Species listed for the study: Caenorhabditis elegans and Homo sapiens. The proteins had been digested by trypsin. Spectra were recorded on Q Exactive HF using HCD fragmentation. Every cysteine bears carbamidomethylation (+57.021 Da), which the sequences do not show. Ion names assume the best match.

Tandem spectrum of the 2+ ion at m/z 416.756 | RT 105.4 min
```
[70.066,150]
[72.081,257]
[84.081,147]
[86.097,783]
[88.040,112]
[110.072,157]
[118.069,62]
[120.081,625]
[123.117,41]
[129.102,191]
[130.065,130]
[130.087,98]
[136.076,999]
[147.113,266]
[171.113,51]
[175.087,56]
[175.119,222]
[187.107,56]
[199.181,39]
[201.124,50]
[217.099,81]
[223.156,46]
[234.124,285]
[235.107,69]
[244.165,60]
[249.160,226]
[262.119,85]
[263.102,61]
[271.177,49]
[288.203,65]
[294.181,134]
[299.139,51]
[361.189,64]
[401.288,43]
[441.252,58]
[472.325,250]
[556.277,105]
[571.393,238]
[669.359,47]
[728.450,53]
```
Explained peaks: y1 = 175.119; y2 = 288.203; y3 = 401.288; y4 = 472.325; y5 = 571.393; b2 = 262.119; b3 = 361.189; y2-NH3 = 271.177; a2 = 234.124; VA internal = 171.113; Imm-V = 72.081; Imm-L/I = 86.097; Imm-F = 120.081
Putative peptide: NFVALLR
Probability: 65%
Close rivals: NFVAIIR - 30%